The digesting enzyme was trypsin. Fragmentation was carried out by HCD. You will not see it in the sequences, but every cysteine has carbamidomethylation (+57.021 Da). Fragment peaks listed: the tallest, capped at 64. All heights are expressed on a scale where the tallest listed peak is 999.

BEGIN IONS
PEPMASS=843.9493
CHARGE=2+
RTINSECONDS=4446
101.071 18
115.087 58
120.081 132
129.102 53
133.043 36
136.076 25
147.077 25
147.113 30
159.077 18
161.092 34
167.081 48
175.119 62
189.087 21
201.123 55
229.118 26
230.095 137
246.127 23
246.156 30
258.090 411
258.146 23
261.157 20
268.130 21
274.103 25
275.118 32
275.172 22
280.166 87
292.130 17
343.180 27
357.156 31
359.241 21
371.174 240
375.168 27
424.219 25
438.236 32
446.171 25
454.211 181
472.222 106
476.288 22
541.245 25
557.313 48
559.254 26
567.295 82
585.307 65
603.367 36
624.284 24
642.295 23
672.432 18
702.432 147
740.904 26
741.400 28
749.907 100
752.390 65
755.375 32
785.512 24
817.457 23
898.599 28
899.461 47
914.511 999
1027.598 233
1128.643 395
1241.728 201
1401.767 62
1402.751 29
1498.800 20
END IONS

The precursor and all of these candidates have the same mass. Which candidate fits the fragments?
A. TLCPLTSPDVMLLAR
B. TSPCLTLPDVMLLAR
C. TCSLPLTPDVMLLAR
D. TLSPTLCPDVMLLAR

TSPCLTLPDVMLLAR, listed as B. How many b and y ions does each candidate match? 10 for A, 16 for B, 9 for C and 7 for D.

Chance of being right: 99%
Labelled peaks: 133.04: imm(C(cam)) | 161.09: a2 | 175.12: y1 | 189.09: b2 | 230.10: PC-CO internal | 246.16: y2 | 258.09: PC internal | 258.15: a3 | 268.13: b3-H2O | 357.16: CLT-H2O internal | 359.24: y3 | 371.17: PCL internal | 375.17: CLT internal | 446.17: b4 | 472.22: PCLT internal | 541.25: b5-H2O | 559.25: b5 | 585.31: PCLTL internal | 603.37: y5 | 642.30: b6-H2O | 702.43: y6 | 740.90: y13-H2O++ | 741.40: y13-NH3++ | 749.91: y13++ | 755.38: b7-H2O | 817.46: y7 | 914.51: y8 | 1027.60: y9 | 1128.64: y10 | 1241.73: y11 | 1401.77: y12 | 1498.80: y13